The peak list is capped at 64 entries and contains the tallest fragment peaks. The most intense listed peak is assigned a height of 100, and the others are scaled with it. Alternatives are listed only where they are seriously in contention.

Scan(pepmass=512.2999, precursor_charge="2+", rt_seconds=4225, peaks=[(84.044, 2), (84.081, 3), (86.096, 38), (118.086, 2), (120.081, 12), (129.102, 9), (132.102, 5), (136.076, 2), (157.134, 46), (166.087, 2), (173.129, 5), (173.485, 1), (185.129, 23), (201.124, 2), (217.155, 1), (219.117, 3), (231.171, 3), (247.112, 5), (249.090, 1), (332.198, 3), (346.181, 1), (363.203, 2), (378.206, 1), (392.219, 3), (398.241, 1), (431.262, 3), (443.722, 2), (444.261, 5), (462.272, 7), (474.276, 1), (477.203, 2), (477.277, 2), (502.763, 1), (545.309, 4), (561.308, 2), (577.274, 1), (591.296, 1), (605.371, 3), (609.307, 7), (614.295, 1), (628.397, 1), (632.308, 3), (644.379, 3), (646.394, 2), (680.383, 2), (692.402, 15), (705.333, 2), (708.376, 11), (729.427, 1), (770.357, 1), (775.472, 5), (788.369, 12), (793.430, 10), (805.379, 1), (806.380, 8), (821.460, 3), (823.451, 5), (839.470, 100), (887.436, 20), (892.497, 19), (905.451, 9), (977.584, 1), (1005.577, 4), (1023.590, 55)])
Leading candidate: AIFSKVM(+15.99)VI
Confidence in the match: 0.99
Runners-up: none close
Chemical formula: C48H82N10O12S
Calculated monoisotopic mass: 1022.5834 Da
Precursor mass error: +1.8 ppm
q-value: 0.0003
Species: Homo sapiens
Neutral mass: 1022.585 Da
Fragment matches: 84.081 K-NH3 immonium | 86.096 L/I immonium | 120.081 F immonium | 132.102 y_1 | 157.134 a_2 | 185.129 b_2 | 219.117 internal VM(+15.99)-CO | 231.171 y_2 | 247.112 internal VM(+15.99) | 332.198 b_3 | 346.181 internal VM(+15.99)V | 363.203 internal FSK | 378.206 y_3 | 462.272 internal FSKV | 474.276 internal KVM(+15.99)V | 477.277 y_4 | 605.371 y_5 | 646.394 b_6 | 692.402 y_6 | 729.427 b_7-CH4SO | 775.472 y_7-CH4SO | 793.430 b_7 | 821.460 y_7-H2O | 839.470 y_7 | 892.497 b_8 | 1023.590 precursor

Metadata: The sample was sourced from Homo sapiens. Sample conditions: run type: fraction series; strain: SK-N-MC expressing HLA-A*02:01; material: cells; health: Ewing sarcoma; treatment: untreated; extract: HLA class I peptides (bb7.2 immunoprecipitation); fraction: 3. These are peptides measured without any protease digest. Spectrometer: Orbitrap Fusion.